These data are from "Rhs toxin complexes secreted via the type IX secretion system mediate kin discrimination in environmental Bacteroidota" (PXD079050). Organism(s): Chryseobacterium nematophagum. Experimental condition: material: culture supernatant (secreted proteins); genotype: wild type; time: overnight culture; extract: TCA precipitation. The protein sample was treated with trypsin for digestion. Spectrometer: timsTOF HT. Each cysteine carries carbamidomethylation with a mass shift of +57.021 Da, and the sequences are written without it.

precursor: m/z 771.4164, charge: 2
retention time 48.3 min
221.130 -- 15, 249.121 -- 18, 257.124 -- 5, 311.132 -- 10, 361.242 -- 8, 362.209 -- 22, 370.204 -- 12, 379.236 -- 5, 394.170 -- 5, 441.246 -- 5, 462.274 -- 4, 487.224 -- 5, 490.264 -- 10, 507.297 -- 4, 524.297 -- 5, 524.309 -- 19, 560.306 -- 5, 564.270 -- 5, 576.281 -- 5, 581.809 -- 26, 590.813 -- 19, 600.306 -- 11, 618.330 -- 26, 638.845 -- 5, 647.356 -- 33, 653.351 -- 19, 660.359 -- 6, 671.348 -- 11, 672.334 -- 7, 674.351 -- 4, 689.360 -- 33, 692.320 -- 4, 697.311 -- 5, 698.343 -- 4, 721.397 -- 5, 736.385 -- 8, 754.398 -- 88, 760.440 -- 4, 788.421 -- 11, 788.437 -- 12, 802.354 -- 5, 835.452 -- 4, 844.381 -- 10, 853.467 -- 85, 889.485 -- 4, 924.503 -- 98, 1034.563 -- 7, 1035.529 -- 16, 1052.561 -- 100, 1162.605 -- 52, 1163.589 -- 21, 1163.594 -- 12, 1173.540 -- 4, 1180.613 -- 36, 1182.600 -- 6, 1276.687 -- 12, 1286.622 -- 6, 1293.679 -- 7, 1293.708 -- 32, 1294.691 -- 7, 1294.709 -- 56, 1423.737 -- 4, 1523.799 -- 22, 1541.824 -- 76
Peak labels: 361.242 y(3), 524.309 y(4), 653.351 y(5), 754.398 y(6), 853.467 y(7), 924.503 y(8), 1052.561 y(9), 1180.613 y(10), 590.813 y(10)++, 1293.708 y(11), 647.356 y(11)++, 249.121 b(2), 362.209 b(3), 490.264 b(4), 618.330 b(5), 689.360 b(6), 788.437 b(7), 889.485 b(8), 736.385 y(6)-H2O, 835.452 y(7)-H2O, 1034.563 y(9)-H2O, 1035.529 y(9)-NH3, 1162.605 y(10)-H2O, 1163.594 y(10)-NH3, 581.809 y(10)-H2O++, 1276.687 y(11)-NH3, 638.845 y(11)-NH3++, 1423.737 y(12)-NH3, 600.306 b(5)-H2O, 671.348 b(6)-H2O, 672.334 b(6)-NH3, 1163.589 b(10)-H2O, 221.130 a(2), 462.274 a(4), 760.440 a(7), 1541.824 precursor, 257.124 int. QQ, 441.246 int. IQQA
Putative peptide: TFIQQAVTEYITK
Probability correct: 99%
Mods: none; Chemical formula: C71H112N16O22; Monoisotopic mass: 1540.8137 Da; Precursor mass error: +2.9 ppm; Bond coverage: 9 of 12; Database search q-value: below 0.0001; Protein: Peptidase M12A domain-containing protein (D1632_10425, A0A3M7LB54); Position in protein: 125-137; Residues the ladder does not order: T1-F2, I11-K13